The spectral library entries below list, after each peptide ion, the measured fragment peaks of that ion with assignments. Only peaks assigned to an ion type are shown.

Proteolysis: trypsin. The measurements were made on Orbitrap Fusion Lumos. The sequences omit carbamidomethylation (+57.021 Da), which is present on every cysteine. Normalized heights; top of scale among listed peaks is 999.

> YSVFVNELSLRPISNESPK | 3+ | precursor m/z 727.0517
120.081 134 imm. F
129.102 70 y1-H2O
130.086 16 y1-NH3
136.076 445 imm. Y
147.112 58 y1
159.113 47 int(SV-CO)
173.128 33 int(LS-CO)
185.092 13 int(SP)
187.108 26 int(SV)
201.123 25 int(LS)
214.118 16 int(VN)
216.097 11 int(NE-CO)
219.149 161 int(VF-CO)
223.107 194 a2
226.083 12 int(NE-H2O)
226.154 71 y2-H2O
233.092 152 b2-H2O
244.091 46 int(NE)
244.165 363 y2
247.143 96 int(VF)
251.102 188 b2
316.165 16 int(SVF-H2O)
331.197 134 y3
332.160 219 b3-H2O
334.176 49 int(SVF)
343.162 24 int(VNE)
350.171 39 b3
357.176 17 int(NEL)
361.186 19 int(FVN)
460.240 13 y4
469.244 20 a4
479.228 11 b4-H2O
490.227 32 int(FVNE)
497.239 22 b4
570.819 12 y10++
574.279 12 y5
628.291 12 int(PISNES)
661.312 44 y6
853.435 11 y8-H2O
871.450 114 y8
1027.543 47 y9
1140.631 30 y10
1227.665 185 y11
1340.750 130 y12
1469.792 130 y13
1565.819 54 y14-H2O
1583.835 653 y14
1664.885 94 y15-H2O
1682.904 633 y15
1811.959 109 y16-H2O
1829.970 999 y16
1912.018 29 y17-NH3
1929.040 316 y17
1998.069 36 y18-H2O
2016.072 263 y18
Certainty: near certain, 99%

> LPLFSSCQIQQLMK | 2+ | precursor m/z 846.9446
101.071 81 imm. Q
104.053 27 imm. M
120.081 115 imm. F
129.102 81 y1-H2O
130.086 68 y1-NH3
133.042 35 imm. C(cam)
147.113 168 y1
183.149 823 a2
207.112 33 int(FS-CO)
211.144 999 b2
214.156 20 int(QI-CO)
233.165 79 int(LF-CO)
235.107 26 int(FS)
242.150 81 int(QI)
257.124 92 int(QQ)
261.159 60 int(LF)
278.153 230 y2
289.096 85 int(CQ)
306.216 77 b3-H2O
324.227 248 b3
358.212 245 int(PLF)
370.208 103 int(QIQ)
373.189 36 int(QLM)
376.129 60 int(SCQ)
391.238 152 y3
402.178 28 int(CQI)
443.301 127 a4
445.244 51 int(PLFS)
463.159 81 int(SSCQ)
471.294 128 b4
489.213 45 int(SCQI)
502.269 112 y4-NH3
519.294 196 y4
558.329 27 b5
630.329 167 y5-NH3
645.359 28 b6
647.356 298 y5
760.438 157 y6
871.474 30 y7-NH3
888.496 100 y7
933.448 311 b8
1048.531 301 y8
1135.559 285 y9
1205.573 93 y10-NH3
1222.589 706 y10
1352.640 29 y11-NH3
1369.656 475 y11
1482.753 70 y12
1579.789 109 y13
Certainty: near certain, 99%

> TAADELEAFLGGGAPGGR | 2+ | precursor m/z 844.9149
120.081 76 imm. F
145.097 106 a2
173.092 182 b2
175.119 43 y1
187.072 57 int(AD)
243.134 43 int(EL)
244.129 52 b3
245.076 73 int(DE)
316.114 83 int(ADE)
358.161 60 int(DEL)
359.156 136 b4
369.187 169 y4-NH3
386.215 485 y4
387.152 45 int(AADE)
457.256 67 y5
470.187 121 b5-H2O
488.198 124 b5
514.276 95 y6
571.298 223 y7
583.269 79 b6-H2O
628.317 999 y8
712.315 70 b7-H2O
730.328 80 b7
741.400 595 y9
783.353 77 b8-H2O
801.368 72 b8
888.471 641 y10
930.421 37 b9-H2O
959.506 702 y11
1088.550 663 y12
1201.632 309 y13
1330.681 100 y14
1445.704 94 y15
Certainty: near certain, 99%

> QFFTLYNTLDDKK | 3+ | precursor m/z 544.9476
101.071 52 a1
120.081 929 imm. F
129.102 276 y1-H2O
130.086 57 y1-NH3
136.076 999 imm. Y
147.113 115 y1
187.144 367 int(TL-CO)
188.103 26 int(NT-CO)
197.128 30 int(TL-H2O)
215.139 156 int(TL)
216.097 45 int(NT)
221.128 134 int(FT-CO)
231.112 513 int(FT-H2O)
244.131 104 y4-H2O++
248.139 153 a2
249.122 115 int(FT)
258.123 102 b2-H2O
275.207 451 y2
276.134 70 b2
278.113 107 int(YN)
309.677 28 y5++
351.196 41 y6-H2O++
359.156 42 int(DDK)
360.203 41 y6++
378.179 58 int(FFT-H2O)
390.235 179 y3
396.191 30 int(FFT)
405.190 80 b3-H2O
406.176 69 b3-NH3
408.218 29 y7-H2O++
423.202 50 b3
445.193 32 int(TLDD)
487.249 38 y4-H2O
489.748 47 y8-H2O++
498.754 95 y8++
505.261 339 y4
506.243 223 b4-H2O
507.228 193 b4-NH3
524.252 49 b4
600.333 24 y5-H2O
609.336 25 a5
618.345 289 y5
619.326 502 b5-H2O
637.334 60 b5
701.378 60 y6-H2O
719.392 486 y6
782.385 163 b6-H2O
815.420 109 y7-H2O
816.412 339 y7-NH3
833.436 718 y7
896.427 42 b7-H2O
978.496 61 y8-H2O
979.471 134 y8-NH3
996.497 550 y8
1091.574 54 y9-H2O
1109.579 329 y9
1192.615 75 y10-H2O
1210.628 268 y10
1357.698 101 y11
Certainty: near certain, 99%